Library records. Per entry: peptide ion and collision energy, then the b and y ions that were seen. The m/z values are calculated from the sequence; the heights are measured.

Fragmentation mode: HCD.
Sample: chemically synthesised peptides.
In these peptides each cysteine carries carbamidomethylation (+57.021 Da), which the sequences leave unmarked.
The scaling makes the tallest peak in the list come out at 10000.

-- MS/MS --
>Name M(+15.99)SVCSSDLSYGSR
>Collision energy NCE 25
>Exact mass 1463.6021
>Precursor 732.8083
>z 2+
          mz       height          ion
======================================
     175.119          700           y1
     235.075         3899           b2
     262.151          200           y2
     319.172         1500           y3
     334.143         6299           b3
     482.236         1400           y4
     494.174         1100           b4
     566.240          700        y10++
     569.268         2600           y5
     581.206          200           b5
     615.775          900        y11++
     682.352         1300           y6
     783.265          400           b7
     797.379         1300           y7
     884.411         2300           y8
     896.349          300           b8
     971.443         5498           y9
     983.381          200           b9
    1131.474        10000          y10
    1146.444         1000          b10
    1230.542         2700          y11
    1317.574          900          y12

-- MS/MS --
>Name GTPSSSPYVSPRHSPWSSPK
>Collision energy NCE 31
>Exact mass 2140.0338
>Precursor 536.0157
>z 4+
          mz       height          ion
======================================
     147.113          800           y1
     159.076         2900           b2
     244.166         2700           y2
     331.198          700           y3
     351.184         3301         y6++
     393.540          200       y10+++
     394.701          500         y7++
     418.230         1300           y4
     422.551          600       y11+++
     455.574          400       y12+++
     513.251          500       b15+++
     542.279         6001       y14+++
     571.290         1300       y15+++
     575.278          200       b16+++
     589.807         3701        y10++
     600.301          100       y16+++
     604.309         1200           y5
     629.311          300       y17+++
     633.323        10000        y11++
     661.662         3301       y18+++
     682.857         8501        y12++
     701.362         1600           y6
     764.389         3000        y13++
     769.373          400        b15++
     788.394          300           y7
     812.915         7598        y14++
     856.431         1899        y15++
     899.947         2800        y16++
     925.453          500           y8
     943.463         3501        y17++
     949.445          500        b18++
    1178.607          200          y10
    1265.639          100          y11

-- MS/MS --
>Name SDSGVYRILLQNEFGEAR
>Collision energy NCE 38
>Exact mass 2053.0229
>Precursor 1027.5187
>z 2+
          mz       height          ion
======================================
     175.119         7700           y1
     203.066         1899           b2
     246.156         9302           y2
     290.098          700           b3
     347.120         2300           b4
     432.220         1300           y4
     446.188         1899           b5
     552.806          500        b10++
     579.289         3899           y5
     609.251          700           b6
     708.331         1100           y6
     765.353         1200           b7
     804.928          500        y13++
     822.374         1400           y7
     878.437          500           b8
     882.973          400        y15++
     926.489        10000        y16++
     950.433         2400           y8
     991.521         1600           b9
    1063.517         3501           y9
    1104.605         1500          b10
    1176.601         4600          y10
    1232.663         1400          b11
    1289.685         4099          y11
    1346.706         1000          b12
    1475.749         1200          b13
    1808.881          900          b16